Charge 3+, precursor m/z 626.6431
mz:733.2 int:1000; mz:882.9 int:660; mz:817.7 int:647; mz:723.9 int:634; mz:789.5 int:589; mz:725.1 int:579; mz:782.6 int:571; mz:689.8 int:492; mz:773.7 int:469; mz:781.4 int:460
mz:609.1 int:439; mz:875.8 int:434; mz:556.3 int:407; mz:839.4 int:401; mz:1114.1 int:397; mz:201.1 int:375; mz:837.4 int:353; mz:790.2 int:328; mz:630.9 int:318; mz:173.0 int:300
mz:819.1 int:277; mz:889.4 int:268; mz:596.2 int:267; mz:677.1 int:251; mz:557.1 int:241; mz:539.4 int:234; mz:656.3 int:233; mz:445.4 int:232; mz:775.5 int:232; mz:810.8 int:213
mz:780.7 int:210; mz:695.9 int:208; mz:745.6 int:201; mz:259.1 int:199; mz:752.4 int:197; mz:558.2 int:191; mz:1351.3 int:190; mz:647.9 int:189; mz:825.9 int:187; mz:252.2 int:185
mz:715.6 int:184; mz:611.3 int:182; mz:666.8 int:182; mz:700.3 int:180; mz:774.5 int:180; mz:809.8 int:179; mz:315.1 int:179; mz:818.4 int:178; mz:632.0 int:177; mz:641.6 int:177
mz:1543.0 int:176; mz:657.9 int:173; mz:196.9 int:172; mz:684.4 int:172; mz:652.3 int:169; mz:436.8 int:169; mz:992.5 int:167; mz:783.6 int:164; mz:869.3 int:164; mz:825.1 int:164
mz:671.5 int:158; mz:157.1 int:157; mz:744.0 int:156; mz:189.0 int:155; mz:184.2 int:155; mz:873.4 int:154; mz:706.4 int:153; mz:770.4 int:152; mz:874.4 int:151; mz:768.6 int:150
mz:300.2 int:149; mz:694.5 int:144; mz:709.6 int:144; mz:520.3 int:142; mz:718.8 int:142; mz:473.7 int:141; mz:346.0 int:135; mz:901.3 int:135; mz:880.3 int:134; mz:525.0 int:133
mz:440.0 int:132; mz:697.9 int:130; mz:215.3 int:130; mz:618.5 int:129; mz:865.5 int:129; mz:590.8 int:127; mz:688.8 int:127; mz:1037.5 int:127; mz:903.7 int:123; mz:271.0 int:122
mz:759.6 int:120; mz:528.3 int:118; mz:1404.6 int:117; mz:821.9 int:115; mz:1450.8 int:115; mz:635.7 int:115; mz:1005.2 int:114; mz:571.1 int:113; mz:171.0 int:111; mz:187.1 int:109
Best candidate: WLQ(+0.98)ETSKDSSGTKPANK (0.30); else WLQETSKDSSGTKPANK via the M+1 peak (0.20)
Deamidation and a 13C precursor both add about 1 Da.
Matched peaks, assuming the first:
mz,ion
889.4,y9+
445.4,y9++
300.2,b2+
773.7,b14++
809.8,b15++
215.3,y4++ or b3++

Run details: The sample under study is from Homo sapiens. Sample details: material: skeletal muscle biopsy; clinical group: healthy (no neuromuscular disorder); extract: whole tissue protein lysate, tryptic digest. Digestion: trypsin. Mass spectrometer Orbitrap Fusion Lumos, fragmentation HCD. Fragments were measured at unit resolution, so match them within 0.5 m/z.